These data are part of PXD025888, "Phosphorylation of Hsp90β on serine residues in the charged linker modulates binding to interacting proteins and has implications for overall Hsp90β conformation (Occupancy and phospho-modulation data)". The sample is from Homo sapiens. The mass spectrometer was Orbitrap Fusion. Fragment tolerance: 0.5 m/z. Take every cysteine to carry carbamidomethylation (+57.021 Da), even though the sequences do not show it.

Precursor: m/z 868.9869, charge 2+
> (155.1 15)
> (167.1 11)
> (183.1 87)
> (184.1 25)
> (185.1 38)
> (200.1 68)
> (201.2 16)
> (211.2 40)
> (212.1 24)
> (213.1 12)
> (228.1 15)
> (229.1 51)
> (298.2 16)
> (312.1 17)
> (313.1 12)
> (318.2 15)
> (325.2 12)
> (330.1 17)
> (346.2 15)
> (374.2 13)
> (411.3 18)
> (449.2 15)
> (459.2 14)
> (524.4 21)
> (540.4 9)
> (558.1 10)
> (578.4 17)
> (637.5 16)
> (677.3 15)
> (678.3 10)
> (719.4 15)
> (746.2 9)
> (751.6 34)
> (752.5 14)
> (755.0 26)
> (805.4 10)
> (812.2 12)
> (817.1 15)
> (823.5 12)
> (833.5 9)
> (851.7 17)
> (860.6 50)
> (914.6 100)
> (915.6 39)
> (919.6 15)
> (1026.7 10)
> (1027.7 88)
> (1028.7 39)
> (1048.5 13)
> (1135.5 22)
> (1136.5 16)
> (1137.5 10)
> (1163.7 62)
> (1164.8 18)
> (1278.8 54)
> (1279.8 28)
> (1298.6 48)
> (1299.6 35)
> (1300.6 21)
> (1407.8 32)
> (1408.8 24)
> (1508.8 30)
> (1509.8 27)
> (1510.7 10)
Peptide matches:
#1 NNTEDK[Label:13C(6)15N(2)]LYNLLLLR[Label:13C(6)15N(4)] [secure]
Chemical formula: C64[13C]12H127N15[15N]6O24
Error: +0.3 ppm
Intensity explained: 53%
Bonds covered: 13 of 13
Protein: Ubiquitin carboxyl-terminal hydrolase 15 (USP15, Q9Y4E8)
Protein positions: 600-613
Taxon: Homo sapiens
Precursor neutral mass: 1735.959 Da
Order not fixed by the main ion series: none
What each peak is: y7 914.6; y8 1027.7; y9 1163.7; y10 1278.8; b2 229.1; y7 isotope 915.6; y8 isotope 1028.7; y1 185.1; y6 751.6; y11 1407.8; y12 1508.8; y10 isotope 1279.8; y12 isotope 1509.8; y12 2+ 755.0; y11 isotope 1408.8; y4 524.4; y3 411.3; y9 isotope 1164.8; b3 330.1; b3-H2O 312.1; y2 298.2; y5 637.5; y6 isotope 752.5; b4 459.2; y13 2+ 812.2; b7 823.5; y1-H2O 167.1; b7-H2O 805.4